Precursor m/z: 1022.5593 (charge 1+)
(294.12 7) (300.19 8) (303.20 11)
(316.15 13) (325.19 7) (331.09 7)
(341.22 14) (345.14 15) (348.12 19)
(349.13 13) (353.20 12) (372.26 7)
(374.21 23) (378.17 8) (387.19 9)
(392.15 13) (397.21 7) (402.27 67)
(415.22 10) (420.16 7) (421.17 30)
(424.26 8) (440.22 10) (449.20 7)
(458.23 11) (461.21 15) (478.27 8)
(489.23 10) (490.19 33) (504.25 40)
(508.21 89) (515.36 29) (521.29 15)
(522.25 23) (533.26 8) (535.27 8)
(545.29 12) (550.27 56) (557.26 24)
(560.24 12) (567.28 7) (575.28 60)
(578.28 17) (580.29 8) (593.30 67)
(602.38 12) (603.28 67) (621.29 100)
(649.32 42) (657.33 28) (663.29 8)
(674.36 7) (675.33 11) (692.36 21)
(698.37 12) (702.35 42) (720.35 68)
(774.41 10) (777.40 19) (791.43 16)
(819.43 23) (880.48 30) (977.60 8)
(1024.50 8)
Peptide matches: {"AAYDSLVVGK": "99%"}
Chemical formula: C46H75N11O15; Calculated mass: 1021.5444 Da; Precursor error: +7.4 ppm; Share of listed intensity explained: 52%; Cleavages seen: 6 of 9; From protein: Cdc42 effector protein 1 (CDC42EP1, Q00587); Precursor neutral mass: 1021.552 Da; Residues whose order the peaks leave open: Y3-D4, G9-K10
Ions assigned:
mz,ion
621.29,b6
508.21,b5
720.35,b7
402.27,y4
603.28,b6-H2O
593.30,a6
702.35,b7-H2O
490.19,b5-H2O
421.17,b4
880.48,y8
515.36,y5
819.43,b8
692.36,a7
791.43,a8
316.15,int(DSL)
602.38,y6
303.20,y3
415.22,int(DSLV)
300.19,int(SLV)

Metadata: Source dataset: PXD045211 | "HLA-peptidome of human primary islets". Sample origin: Homo sapiens. Experimental condition: material: pancreatic islets; clinical group: non-diabetic donor; treatment: none (untreated); extract: HLA class I-bound peptides (W6/32 immunoprecipitation). A protease was not used on the sample before the peptides were measured. Spectra from timsTOF SCP.